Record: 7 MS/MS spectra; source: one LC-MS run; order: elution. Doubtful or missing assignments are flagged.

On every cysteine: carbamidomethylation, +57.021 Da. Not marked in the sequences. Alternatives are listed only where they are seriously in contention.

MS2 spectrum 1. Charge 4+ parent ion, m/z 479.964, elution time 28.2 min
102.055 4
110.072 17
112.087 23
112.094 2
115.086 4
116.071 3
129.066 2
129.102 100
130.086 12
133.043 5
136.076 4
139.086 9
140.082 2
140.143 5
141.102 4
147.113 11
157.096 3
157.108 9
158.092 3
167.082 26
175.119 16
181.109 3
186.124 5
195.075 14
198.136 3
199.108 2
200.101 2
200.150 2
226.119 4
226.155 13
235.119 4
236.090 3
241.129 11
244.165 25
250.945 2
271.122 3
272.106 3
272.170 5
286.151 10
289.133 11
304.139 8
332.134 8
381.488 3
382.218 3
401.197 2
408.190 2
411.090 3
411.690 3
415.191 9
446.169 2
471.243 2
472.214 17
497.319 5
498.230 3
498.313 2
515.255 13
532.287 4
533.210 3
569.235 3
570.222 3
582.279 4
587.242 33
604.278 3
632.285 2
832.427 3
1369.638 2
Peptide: REEGDPS(+79.97)PHSGGVCKPK, 95%
Calculated monoisotopic mass: 1915.8248 Da
Peak annotations:
- 129.102: y1-H2O
- 587.242: b5
- 244.165: y2
- 112.087: imm R-NH3
- 472.214: b4
- 110.072: imm H
- 226.155: y2-H2O
- 515.255: y4-NH3
- 130.086: y1-NH3
- 147.113: y1
- 286.151: b2
- 415.191: b3
- 133.043: imm C(cam)
- 102.055: imm E
- 532.287: y4
- 832.427: y8
- 570.222: b5-NH3
- 569.235: b5-H2O

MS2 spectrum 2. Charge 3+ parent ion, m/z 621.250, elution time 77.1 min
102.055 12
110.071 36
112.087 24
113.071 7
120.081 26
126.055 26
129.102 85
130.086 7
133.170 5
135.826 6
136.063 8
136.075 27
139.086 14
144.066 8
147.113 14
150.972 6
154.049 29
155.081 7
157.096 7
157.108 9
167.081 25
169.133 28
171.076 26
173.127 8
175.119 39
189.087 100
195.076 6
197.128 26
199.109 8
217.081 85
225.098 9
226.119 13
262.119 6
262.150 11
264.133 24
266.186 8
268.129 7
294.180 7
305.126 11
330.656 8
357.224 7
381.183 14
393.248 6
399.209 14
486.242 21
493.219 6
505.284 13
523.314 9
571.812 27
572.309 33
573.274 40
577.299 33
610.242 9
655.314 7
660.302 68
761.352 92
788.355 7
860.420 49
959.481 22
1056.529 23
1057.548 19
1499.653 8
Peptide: SEASS(+79.97)S(+79.97)PPVVTSSSHSR, 40%; SEAS(+79.97)SS(+79.97)PPVVTSSSHSR, 40%; SEAS(+79.97)S(+79.97)SPPVVTSSSHSR, 15%
The doubt is over which residue is modified.
Peak annotations under the best match:
- 189.087: a2
- 761.352: y7
- 217.081: b2
- 660.302: y6
- 860.420: y8
- 573.274: y5
- 175.119: y1
- 110.071: imm H
- 577.299: y11(2+)
- 169.133: int. PV-CO
- 197.128: int. PV
- 112.087: imm R-NH3
- 1056.529: y10
- 959.481: y9
- 486.242: y4
- 399.209: y3
- 381.183: y7(2+)
- 102.055: imm E
- 262.150: y2
- 157.108: y1-H2O
- 225.098: int. SH
- 330.656: y6(2+)
- 294.180: int. PPV
- 393.248: int. PPVV

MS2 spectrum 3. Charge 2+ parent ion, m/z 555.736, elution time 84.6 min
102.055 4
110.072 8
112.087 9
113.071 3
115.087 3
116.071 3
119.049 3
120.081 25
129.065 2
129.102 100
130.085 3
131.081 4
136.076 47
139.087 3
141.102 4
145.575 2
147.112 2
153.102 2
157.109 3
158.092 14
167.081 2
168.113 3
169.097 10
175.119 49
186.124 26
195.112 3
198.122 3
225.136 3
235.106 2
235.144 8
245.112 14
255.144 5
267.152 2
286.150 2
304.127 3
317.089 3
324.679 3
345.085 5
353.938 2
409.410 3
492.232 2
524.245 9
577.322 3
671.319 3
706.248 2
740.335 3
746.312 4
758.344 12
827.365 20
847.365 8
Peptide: GKS(+79.97)SFFSDR, 98%
Calculated monoisotopic mass: 1109.4543 Da
Peak annotations:
- 175.119: y1
- 186.124: b2
- 120.081: imm F
- 827.365: y7-H3PO4
- 158.092: y1-NH3
- 758.344: y6
- 169.097: b2-NH3
- 524.245: y4
- 112.087: imm R-NH3
- 255.144: b3-H3PO4
- 740.335: y6-H2O
- 168.113: b2-H2O
- 157.109: y1-H2O
- 671.319: y5

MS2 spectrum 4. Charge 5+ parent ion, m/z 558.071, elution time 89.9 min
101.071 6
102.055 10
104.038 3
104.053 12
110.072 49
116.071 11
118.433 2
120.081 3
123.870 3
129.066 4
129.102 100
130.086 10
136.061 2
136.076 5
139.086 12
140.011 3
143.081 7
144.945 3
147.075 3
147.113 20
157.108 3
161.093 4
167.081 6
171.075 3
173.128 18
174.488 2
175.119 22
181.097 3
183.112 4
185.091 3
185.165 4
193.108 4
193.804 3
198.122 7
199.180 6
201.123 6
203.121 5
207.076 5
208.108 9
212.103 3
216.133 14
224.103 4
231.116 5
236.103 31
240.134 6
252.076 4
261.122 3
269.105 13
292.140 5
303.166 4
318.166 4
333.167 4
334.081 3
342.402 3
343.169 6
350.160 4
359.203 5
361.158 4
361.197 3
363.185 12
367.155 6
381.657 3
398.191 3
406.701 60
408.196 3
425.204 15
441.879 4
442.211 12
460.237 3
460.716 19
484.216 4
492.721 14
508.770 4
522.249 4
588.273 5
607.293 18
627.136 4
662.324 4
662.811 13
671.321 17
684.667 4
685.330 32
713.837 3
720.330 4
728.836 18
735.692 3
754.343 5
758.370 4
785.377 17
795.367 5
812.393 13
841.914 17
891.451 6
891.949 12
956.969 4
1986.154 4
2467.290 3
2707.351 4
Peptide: ISSKS(+79.97)PGHMVILDQTKGDHCRPSR, 80%; ISS(+79.97)KSPGHMVILDQTKGDHCRPSR, 15%
The doubt is over which residue is modified.
Peak annotations under the best match:
- 406.701: y6(2+)
- 110.072: imm H
- 175.119: y1
- 728.836: y12(2+)
- 607.293: y10(2+)
- 173.128: a2
- 841.914: y14(2+)
- 671.321: y11(2+)
- 785.377: y13(2+)
- 492.721: y8(2+)
- 812.393: y6
- 662.811: y11-NH3(2+)
- 104.053: imm M
- 891.949: y15(2+) isotope
- 891.451: y15(2+)
- 201.123: b2
- 101.071: imm Q
- 359.203: y3
- 795.367: y6-NH3
- 292.140: int. PGH
- 183.112: b2-H2O
- 522.249: int. PGHMV
- 662.324: y11-H2O(2+)
- 720.330: y12-NH3(2+)
- 484.216: y8-NH3(2+)
- 956.969: y16(2+)
- 303.166: int. SSK
- 398.191: y6-NH3(2+)
- 157.108: y1-H2O

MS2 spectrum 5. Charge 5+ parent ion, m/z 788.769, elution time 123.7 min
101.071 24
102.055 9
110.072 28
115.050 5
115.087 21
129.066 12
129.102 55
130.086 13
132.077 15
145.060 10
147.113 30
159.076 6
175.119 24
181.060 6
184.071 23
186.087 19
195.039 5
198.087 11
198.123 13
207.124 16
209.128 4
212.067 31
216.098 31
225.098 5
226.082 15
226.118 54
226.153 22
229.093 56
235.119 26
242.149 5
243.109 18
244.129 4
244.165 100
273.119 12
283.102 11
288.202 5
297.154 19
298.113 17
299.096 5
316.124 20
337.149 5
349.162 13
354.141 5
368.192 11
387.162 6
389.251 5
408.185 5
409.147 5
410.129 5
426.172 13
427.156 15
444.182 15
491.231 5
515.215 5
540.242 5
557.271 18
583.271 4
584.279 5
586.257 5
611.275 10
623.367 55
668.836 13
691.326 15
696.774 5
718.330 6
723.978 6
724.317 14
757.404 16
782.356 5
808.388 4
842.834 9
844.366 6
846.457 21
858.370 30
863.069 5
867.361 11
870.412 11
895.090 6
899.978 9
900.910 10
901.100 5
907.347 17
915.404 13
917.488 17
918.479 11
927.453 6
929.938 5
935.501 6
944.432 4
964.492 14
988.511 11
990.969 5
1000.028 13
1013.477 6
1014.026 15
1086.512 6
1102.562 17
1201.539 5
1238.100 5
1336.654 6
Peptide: NNSQIASGQNQPQAAAGSHQLSMGQPHNAAGPS(+79.97)PHTLR, 90%
Calculated monoisotopic mass: 3938.7980 Da
Peak annotations:
- 229.093: b2
- 623.367: y5
- 226.118: int. AGP
- 216.098: int. ASG
- 212.067: b2-NH3
- 110.072: imm H
- 101.071: imm Q
- 175.119: y1
- 846.457: y8-H3PO4
- 316.124: b3
- 297.154: int. PQA
- 557.271: b5
- 1102.562: y11-H3PO4
- 298.113: b3-H2O
- 917.488: y9-H3PO4
- 427.156: b4-NH3
- 444.182: b4
- 668.836: y13-H3PO4(2+)
- 426.172: b4-H2O
- 349.162: int. PHN
- 273.119: int. SGQ
- 198.087: int. ASG-H2O
- 368.192: int. PQAA
- 870.412: y17-H3PO4(2+)
- 611.275: b6-NH3
- 387.162: int. SGQN
- 1086.512: y10
- 1238.100: y25-H3PO4(2+)
- 288.202: y2
- 299.096: b3-NH3
- 389.251: y3
- 540.242: b5-NH3
- 901.100: y26(3+)
- 944.432: y8

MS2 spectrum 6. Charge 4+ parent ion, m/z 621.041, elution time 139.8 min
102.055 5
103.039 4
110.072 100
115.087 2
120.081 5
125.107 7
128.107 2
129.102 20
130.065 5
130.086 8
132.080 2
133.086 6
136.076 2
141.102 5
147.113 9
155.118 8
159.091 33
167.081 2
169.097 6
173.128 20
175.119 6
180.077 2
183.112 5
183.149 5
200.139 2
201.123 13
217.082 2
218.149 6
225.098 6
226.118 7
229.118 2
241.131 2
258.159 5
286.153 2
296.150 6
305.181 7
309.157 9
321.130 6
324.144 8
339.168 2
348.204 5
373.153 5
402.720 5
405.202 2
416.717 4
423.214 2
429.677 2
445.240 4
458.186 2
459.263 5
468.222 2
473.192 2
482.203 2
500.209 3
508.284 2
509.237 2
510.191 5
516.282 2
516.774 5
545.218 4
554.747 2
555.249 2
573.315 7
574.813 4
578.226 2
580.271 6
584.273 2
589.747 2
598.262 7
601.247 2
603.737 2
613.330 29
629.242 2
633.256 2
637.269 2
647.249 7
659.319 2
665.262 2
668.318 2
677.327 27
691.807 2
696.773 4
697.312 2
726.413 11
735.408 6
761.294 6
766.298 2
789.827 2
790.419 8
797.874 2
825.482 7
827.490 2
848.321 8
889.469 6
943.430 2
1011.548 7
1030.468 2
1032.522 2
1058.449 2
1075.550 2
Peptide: LSSESHHGGS(+79.97)PIHWVLPAGM(+15.99)SAK, 80%; LSSES(+79.97)HHGGSPIHWVLPAGM(+15.99)SAK, 10%; LSS(+79.97)ESHHGGSPIHWVLPAGM(+15.99)SAK, 5%
The doubt is over which residue is modified.
Peak annotations under the best match:
- 110.072: imm H
- 159.091: imm W
- 613.330: y7-CH4SO
- 677.327: y7
- 129.102: y1-H2O
- 173.128: a2
- 201.123: b2
- 726.413: y8-CH4SO
- 147.113: y1
- 130.086: y1-NH3
- 324.144: int. HW
- 790.419: y8
- 825.482: y9-CH4SO
- 226.118: int. PAG
- 305.181: y3
- 296.150: int. HW-CO
- 169.097: int. PA
- 218.149: y2
- 225.098: int. SH
- 889.469: y9
- 580.271: y6
- 348.204: int. PIH
- 141.102: int. PA-CO
- 183.112: b2-H2O
- 102.055: imm E
- 373.153: int. PAGM(+15.99)
- 258.159: int. WV-CO
- 445.240: y9(2+)
- 286.153: int. WV
- 217.082: int. SE
- 659.319: y7-H2O
- 1058.449: b11-H3PO4
- 509.237: y5
- 423.214: int. HWV
- 339.168: y7(2+)
- 1075.550: y10
- 200.139: y2-H2O

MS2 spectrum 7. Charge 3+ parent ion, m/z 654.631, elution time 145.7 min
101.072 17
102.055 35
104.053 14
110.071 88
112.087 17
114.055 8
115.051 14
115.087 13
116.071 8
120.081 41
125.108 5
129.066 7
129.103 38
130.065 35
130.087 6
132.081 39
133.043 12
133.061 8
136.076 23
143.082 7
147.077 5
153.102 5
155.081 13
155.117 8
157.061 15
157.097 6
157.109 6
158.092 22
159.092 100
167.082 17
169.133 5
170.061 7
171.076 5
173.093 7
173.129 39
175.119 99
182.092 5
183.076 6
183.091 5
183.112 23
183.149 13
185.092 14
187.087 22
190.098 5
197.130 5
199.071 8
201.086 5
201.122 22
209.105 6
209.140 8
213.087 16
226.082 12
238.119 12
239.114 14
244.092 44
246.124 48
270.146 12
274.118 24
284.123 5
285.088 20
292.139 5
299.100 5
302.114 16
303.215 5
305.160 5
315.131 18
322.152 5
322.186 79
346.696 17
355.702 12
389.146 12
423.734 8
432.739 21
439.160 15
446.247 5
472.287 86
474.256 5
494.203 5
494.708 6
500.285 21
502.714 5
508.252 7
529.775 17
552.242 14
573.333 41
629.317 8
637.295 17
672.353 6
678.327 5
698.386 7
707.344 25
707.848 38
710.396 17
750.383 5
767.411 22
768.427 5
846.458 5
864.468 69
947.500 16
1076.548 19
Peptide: LSSWDQAET(+79.97)PGHTPSLR, 99%
Calculated monoisotopic mass: 1960.8680 Da
Peak annotations:
- 159.092: imm W
- 175.119: y1
- 110.071: imm H
- 472.287: y4
- 864.468: y8
- 246.124: int. SW-CO
- 244.092: int. DQ
- 573.333: y5
- 173.129: a2
- 102.055: imm E
- 274.118: int. SW
- 183.112: b2-H2O
- 201.122: b2
- 158.092: y1-NH3
- 767.411: y7
- 432.739: y8(2+)
- 1076.548: y10-H3PO4
- 315.131: int. DQA
- 101.072: imm Q
- 710.396: y6
- 167.082: int. PS-H2O
- 112.087: imm R-NH3
- 346.696: y6-H2O(2+)
- 302.114: int. WD
- 947.500: y9-H3PO4
- 185.092: int. PS
- 239.114: int. HT
- 155.081: int. PG
- 270.146: b3-H2O
- 355.702: y6(2+)
- 389.146: int. SWD
- 423.734: y8-H2O(2+)
- 173.093: int. AE-CO
- 157.097: int. PS-CO
- 183.076: int. AE-H2O
- 157.109: y1-H2O
- 750.383: y7-NH3
- 201.086: int. AE
- 846.458: y8-H2O
- 292.139: int. PGH
- 474.256: y9-H3PO4(2+)

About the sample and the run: Organism of origin: Homo sapiens. Phosphoproteomics of human multiple myeloma cell lines to study RAS-related signaling. Here two lines, MM.1S and AMO-1, are profiled in three biological replicates each, label-free. Recorded for this sample: health: multiple myeloma; strain: MM.1S; extract: phosphopeptide enrichment (Fe3+-IMAC). Cleavage enzyme: trypsin. Setup: Q Exactive Plus, HCD.